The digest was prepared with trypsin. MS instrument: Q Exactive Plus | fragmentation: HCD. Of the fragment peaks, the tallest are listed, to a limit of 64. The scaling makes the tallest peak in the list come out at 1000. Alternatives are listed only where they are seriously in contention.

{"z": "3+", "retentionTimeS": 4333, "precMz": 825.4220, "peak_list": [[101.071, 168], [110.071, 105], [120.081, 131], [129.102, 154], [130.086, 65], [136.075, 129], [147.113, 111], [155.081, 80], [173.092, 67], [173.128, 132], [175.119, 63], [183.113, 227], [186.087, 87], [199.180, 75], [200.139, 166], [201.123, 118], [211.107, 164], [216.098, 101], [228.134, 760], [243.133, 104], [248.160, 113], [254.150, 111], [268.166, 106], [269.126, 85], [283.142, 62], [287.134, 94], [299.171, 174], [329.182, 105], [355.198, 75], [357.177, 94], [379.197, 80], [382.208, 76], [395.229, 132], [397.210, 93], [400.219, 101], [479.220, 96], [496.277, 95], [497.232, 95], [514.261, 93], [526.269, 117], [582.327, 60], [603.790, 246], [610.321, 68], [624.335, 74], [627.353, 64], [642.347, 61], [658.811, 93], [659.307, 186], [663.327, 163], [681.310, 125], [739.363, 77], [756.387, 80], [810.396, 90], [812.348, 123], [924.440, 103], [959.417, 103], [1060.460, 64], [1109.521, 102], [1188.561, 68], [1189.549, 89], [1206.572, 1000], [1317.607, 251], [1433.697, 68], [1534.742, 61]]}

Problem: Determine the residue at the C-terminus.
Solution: Lysine, i.e. K.

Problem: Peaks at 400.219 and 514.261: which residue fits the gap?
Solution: Taking the difference yields 114.042, in agreement with asparagine (N), residue mass 114.043.

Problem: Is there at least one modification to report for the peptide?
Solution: No, none.

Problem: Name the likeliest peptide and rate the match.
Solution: LNATNIELATVQPGQNFHMFTK (prob. 99%)

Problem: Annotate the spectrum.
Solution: 101.071 = Imm-Q | 110.071 = Imm-H | 120.081 = Imm-F | 129.102 = y1-H2O | 130.086 = y1-NH3 | 147.113 = y1 | 155.081 = internal-PG | 173.092 = internal-AT | 173.128 = internal-TV-CO | 183.113 = internal-TV-H2O | 186.087 = internal-NA | 200.139 = a2 | 201.123 = internal-TV | 211.107 = b2-NH3 | 216.098 = internal-TN | 228.134 = b2 | 243.133 = internal-IE | 248.160 = y2 | 269.126 = internal-NAT-H2O | 283.142 = internal-QPG | 287.134 = internal-NAT | 299.171 = b3 | 329.182 = internal-TNI | 357.177 = internal-NIE | 382.208 = b4-H2O | 395.229 = y3 | 400.219 = b4 | 497.232 = b5-NH3 | 514.261 = b5 | 526.269 = y4 | 603.790 = y10++ | 610.321 = b6-NH3 | 658.811 = y11-H2O++ | 659.307 = y11-NH3++ | 663.327 = y5 | 681.310 = internal-PGQNFH | 739.363 = b7-NH3 | 756.387 = b7 | 810.396 = y6 | 924.440 = y7 | 1109.521 = y9 | 1188.561 = y10-H2O | 1189.549 = y10-NH3 | 1206.572 = y10 | 1317.607 = y11-NH3 | 1433.697 = y12 | 1534.742 = y13

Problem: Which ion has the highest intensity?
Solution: Identity of m/z 1206.572: y10 - the last 10 residues (PGQNFHMFTK), charge 1+.